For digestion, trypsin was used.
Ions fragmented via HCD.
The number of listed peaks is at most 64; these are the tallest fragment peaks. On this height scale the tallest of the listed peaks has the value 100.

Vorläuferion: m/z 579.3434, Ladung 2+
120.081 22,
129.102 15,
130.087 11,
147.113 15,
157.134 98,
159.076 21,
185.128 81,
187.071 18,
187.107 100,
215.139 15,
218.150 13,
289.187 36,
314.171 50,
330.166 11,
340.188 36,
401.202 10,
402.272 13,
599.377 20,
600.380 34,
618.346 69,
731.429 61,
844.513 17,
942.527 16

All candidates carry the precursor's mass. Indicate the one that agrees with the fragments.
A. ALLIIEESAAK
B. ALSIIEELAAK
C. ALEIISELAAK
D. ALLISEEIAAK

The peptide is ALEIISELAAK (C).

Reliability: very strong, 99%
Assignments:
157.134  a2
185.128  b2
618.346  y6
731.429  y7
314.171  b3
289.187  y3
844.513  y8
147.113  y1
129.102  y1-H2O
218.150  y2
402.272  y4
330.166  internal ISE
130.087  y1-NH3
401.202  internal SELA